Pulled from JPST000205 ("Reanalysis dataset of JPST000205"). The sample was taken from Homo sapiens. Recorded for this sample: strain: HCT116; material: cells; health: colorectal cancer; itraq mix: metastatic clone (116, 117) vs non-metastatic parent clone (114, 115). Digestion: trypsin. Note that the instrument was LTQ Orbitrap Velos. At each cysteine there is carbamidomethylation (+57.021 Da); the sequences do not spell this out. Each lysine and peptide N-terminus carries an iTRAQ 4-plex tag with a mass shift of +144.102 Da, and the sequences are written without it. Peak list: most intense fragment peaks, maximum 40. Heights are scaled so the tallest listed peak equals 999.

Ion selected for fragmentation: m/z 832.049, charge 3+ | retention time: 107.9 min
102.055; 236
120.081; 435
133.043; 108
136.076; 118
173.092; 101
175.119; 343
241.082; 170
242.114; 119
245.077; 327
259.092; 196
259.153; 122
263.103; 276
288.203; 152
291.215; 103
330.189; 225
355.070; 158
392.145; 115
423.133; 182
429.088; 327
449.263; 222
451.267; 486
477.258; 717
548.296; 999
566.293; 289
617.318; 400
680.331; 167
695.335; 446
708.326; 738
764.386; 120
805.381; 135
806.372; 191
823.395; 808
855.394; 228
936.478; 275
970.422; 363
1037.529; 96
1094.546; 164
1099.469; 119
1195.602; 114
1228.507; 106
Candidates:
  NAFACFDEEATGTIQEDYLR, probability 99%
Elemental formula: C105[13C]3H160N27[15N]O38S; Matched intensity: 89%; Neutral mass: 2493.125 Da; Order not shown by the fragments: none
Explained peaks:
102.055; 236 [imm(E)]
120.081; 435 [imm(F)]
133.043; 108 [imm(C(cam))]
136.076; 118 [imm(Y)]
173.092; 101 [int(AT)]
175.119; 343 [y1]
241.082; 170 [int(EE-H2O)]
242.114; 119 [?]
245.077; 327 [int(DE)]
259.092; 196 [int(EE)]
259.153; 122 [b1]
263.103; 276 [int(FD)]
288.203; 152 [y2]
291.215; 103 [?]
330.189; 225 [b2]
355.070; 158 [?]
392.145; 115 [int(FDE)]
423.133; 182 [int(CFD)]
429.088; 327 [?]
449.263; 222 [a3]
451.267; 486 [y3]
477.258; 717 [b3]
548.296; 999 [b4]
566.293; 289 [y4]
617.318; 400 [?]
680.331; 167 [a5]
695.335; 446 [y5]
708.326; 738 [b5]
764.386; 120 [?]
805.381; 135 [y6-H2O]
806.372; 191 [y6-NH3]
823.395; 808 [y6]
855.394; 228 [b6]
936.478; 275 [y7]
970.422; 363 [b7]
1037.529; 96 [y8]
1094.546; 164 [y9]
1099.469; 119 [b8]
1195.602; 114 [y10]
1228.507; 106 [b9]